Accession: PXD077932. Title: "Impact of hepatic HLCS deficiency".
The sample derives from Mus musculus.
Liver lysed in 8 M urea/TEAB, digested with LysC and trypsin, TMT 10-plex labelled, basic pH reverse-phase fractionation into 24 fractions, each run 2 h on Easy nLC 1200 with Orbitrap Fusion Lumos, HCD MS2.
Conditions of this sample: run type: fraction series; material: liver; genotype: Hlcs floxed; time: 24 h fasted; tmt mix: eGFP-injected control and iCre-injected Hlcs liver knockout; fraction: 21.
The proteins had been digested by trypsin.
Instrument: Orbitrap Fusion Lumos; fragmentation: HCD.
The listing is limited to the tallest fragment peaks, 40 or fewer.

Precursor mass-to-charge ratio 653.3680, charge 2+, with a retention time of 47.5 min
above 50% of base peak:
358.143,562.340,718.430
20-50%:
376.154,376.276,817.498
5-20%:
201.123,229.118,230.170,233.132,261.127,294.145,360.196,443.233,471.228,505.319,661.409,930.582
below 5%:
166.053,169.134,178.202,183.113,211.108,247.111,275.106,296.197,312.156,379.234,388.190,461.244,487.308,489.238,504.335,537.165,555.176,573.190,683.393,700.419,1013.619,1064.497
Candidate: EVM(+15.99)IVGVGEK(+229.16)
Conf.: confident, 99%
Other possibilities: nothing close
Molecular formula: C54[13C]4H101N12[15N]O18S | Monoisotopic mass: 1304.7213 Da | Mass error: +0.1 ppm | Explained intensity: 91% | Cleavages seen: 8 of 9 | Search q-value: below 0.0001 | Order taken from the database: E1-V2
Assigned peaks: 201.123 is a2, 211.108 is b2-18, 229.118 is b2, 230.170 is whole tag, 233.132 is int. M(+15.99)I-28, 247.111 is int. VM(+15.99), 261.127 is int. M(+15.99)I, 312.156 is b3-64, 358.143 is b3-18, 360.196 is int. VM(+15.99)I, 376.154 is b3, 376.276 is y1, 461.244 is a4, 471.228 is b4-18, 487.308 is y2-18, 489.238 is b4, 505.319 is y2, 562.340 is y3, 661.409 is y4, 700.419 is y5-18, 718.430 is y5, 817.498 is y6, 930.582 is y7, 1013.619 is y8-64